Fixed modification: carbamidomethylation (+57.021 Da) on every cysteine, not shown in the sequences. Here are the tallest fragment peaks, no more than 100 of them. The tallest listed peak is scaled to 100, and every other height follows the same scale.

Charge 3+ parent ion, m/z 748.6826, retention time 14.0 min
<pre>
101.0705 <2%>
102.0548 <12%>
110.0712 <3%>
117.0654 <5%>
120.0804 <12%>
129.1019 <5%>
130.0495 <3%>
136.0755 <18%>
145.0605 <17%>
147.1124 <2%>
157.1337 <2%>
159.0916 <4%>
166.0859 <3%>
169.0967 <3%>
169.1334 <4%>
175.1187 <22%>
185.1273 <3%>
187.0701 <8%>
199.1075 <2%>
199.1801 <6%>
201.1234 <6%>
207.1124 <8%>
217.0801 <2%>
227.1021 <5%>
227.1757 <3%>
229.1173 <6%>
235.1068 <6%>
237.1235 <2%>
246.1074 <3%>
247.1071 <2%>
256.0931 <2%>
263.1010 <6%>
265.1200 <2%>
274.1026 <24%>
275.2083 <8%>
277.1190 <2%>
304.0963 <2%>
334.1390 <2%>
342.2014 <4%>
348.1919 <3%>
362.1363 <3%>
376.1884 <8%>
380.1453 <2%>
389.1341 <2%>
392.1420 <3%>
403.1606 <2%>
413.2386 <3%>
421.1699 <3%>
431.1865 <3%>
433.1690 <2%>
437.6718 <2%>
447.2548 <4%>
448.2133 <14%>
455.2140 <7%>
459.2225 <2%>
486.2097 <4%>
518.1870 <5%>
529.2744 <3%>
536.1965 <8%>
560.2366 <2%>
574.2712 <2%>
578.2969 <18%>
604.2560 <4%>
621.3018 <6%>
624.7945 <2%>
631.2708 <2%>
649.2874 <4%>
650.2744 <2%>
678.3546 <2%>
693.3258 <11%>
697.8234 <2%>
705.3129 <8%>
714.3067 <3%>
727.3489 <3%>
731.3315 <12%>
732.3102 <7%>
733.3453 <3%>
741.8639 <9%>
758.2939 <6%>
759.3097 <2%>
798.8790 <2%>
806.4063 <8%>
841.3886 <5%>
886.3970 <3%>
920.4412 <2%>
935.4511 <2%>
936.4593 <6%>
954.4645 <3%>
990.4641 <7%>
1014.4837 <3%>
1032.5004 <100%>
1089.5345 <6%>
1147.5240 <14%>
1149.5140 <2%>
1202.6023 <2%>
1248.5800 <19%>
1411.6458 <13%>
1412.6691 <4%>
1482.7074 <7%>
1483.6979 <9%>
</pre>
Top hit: SGEFDIIAYTDPELDMGDKK
Confidence in the match: near certain, 99%
Next best: none in contention
PTMs: none
Calculated monoisotopic mass: 2243.0304 Da
Precursor neutral mass: 2243.026 Da
Explained peaks:
* 1032.50 = y9
* 274.10 = b3
* 1248.58 = y11
* 136.08 = imm Y
* 578.30 = y5
* 145.06 = b2
* 1147.52 = y10
* 1411.65 = y12
* 102.05 = imm E
* 120.08 = imm F
* 693.33 = y6
* 207.11 = internal AY-28
* 806.41 = y7
* 536.20 = b5
* 275.21 = y2
* 376.19 = internal FDI
* 187.07 = internal GE
* 455.21 = internal DPEL
* 235.11 = internal AY
* 229.12 = internal DI
* 201.12 = internal DI-28
* 263.10 = internal FD
* 199.18 = internal II-28
* 117.07 = a2
* 518.19 = b5-18
* 129.10 = y1-18
* 227.10 = internal PE
* 649.29 = b6
* 342.20 = internal DII
* 447.25 = y4
* 185.13 = internal IA
* 1014.48 = y9-18
* 362.14 = internal YTD-18
* 348.19 = internal IAY
* 413.24 = internal DIIA
* 246.11 = a3
* 421.17 = b4
* 227.18 = internal II
* 256.09 = b3-18
* 574.27 = y10^2
* 697.82 = y12-17^2
* 935.45 = y8
* 380.15 = internal YTD
* 217.08 = internal TD
* 265.12 = internal YT
* 631.27 = b6-18
* 199.11 = internal PE-28
* 277.12 = internal EF
* 624.79 = y11^2
* 247.11 = internal YT-18
* 403.16 = b4-18
* 237.12 = internal YT-28
* 147.11 = y1
* 459.22 = y8-18^2
* 334.14 = internal GEF
* 157.13 = internal IA-28
* 304.10 = internal DMG

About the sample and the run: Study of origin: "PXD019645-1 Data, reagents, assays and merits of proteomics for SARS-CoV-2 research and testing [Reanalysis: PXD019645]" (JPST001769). The proteins were cleaved with trypsin. Acquisition was done on Orbitrap Fusion Lumos.